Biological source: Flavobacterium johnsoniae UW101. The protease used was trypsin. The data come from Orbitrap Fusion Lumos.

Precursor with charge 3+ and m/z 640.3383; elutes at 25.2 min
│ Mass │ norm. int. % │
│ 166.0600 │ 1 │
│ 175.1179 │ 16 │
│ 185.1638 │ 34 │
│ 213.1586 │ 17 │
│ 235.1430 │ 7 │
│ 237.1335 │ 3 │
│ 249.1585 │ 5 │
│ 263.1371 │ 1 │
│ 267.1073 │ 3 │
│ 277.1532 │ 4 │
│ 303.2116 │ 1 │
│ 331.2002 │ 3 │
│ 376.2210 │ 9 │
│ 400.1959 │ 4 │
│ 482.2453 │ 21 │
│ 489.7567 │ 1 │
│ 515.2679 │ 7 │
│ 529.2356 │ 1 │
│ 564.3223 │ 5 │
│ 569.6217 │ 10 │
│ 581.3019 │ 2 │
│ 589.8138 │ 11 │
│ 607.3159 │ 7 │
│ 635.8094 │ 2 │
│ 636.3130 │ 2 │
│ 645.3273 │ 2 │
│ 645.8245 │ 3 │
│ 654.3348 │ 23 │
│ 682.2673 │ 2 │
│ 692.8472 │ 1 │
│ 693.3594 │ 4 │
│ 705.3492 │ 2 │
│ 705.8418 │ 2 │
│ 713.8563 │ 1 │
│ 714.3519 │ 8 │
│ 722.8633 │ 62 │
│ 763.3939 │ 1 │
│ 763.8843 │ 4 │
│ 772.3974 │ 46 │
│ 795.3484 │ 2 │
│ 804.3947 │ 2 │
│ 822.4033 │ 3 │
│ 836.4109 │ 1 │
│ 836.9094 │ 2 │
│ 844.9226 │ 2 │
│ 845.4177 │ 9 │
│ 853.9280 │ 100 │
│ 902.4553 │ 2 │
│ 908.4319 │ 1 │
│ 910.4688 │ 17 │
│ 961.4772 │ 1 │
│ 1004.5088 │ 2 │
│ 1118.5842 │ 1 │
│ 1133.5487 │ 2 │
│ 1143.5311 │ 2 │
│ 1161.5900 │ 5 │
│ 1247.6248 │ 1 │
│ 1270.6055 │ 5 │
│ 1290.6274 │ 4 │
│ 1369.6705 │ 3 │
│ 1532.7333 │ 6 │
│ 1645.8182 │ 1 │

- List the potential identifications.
  VLYVHESIREEFNKR
Chance of being right: 0.99
Alternatives: none close

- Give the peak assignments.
  853.9280 y13^2+
722.8633 y11^2+
772.3974 y12^2+
185.1638 a2
654.3348 y10^2+
213.1586 b2
910.4688 y14^2+
175.1179 y1
589.8138 y9^2+
569.6217 y13^3+
845.4177 y13-17^2+
376.2210 b3
714.3519 y11-17^2+
515.2679 y12^3+
235.1430 int. YV-28
607.3159 y14^3+
564.3223 y4
1161.5900 y9-17
249.1585 int. LY-28
1290.6274 y10-17
763.8843 y12-17^2+
693.3594 y5
400.1959 int. YVH
277.1532 int. LY
267.1073 int. HE
645.8245 y10-17^2+
822.4033 y6
237.1335 int. VH
581.3019 y9-17^2+
645.3273 y10-18^2+
844.9226 y13-18^2+
804.3947 y6-18
303.2116 y2
961.4772 y7-17
263.1371 int. YV
489.7567 y7^2+
763.3939 y12-18^2+
713.8563 y11-18^2+
529.2356 int. YVHE